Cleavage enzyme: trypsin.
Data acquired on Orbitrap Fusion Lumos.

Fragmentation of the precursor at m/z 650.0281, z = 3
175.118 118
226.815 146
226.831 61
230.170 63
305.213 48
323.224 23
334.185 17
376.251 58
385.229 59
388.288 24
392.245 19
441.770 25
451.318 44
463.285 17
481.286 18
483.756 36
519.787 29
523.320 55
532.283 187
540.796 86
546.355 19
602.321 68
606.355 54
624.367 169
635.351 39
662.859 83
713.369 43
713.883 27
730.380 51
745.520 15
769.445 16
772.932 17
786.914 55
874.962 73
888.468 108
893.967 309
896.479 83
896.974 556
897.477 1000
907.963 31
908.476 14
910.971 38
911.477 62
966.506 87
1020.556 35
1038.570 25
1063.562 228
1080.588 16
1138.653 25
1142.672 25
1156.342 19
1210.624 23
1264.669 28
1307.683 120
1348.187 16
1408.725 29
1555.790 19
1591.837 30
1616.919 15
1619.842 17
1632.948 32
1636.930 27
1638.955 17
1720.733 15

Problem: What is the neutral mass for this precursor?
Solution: The value is 1947.062 Da, the product of (m/z − 1.00728) and 3.

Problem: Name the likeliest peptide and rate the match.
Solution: {"[+304.2071]-AFTPFPPRQPTASAR": "firm, 99%"}

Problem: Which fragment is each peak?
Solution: {"y1": 175.12, "intact tag": 305.21, "b1": 376.25, "y9-NH3^2": 483.76, "b2": 523.32, "y10-NH3^2": 532.28, "y10^2": 540.80, "y6": 602.32, "b3-H2O": 606.36, "b3": 624.37, "y12^2": 662.86, "b10-NH3^2": 713.88, "y7": 730.38, "b11^2": 772.93, "y14^2": 786.91, "y9-NH3": 966.51, "y10-NH3": 1063.56, "y10": 1080.59, "y11-NH3": 1210.62, "y12-NH3": 1307.68, "y13-NH3": 1408.73, "y14-NH3": 1555.79}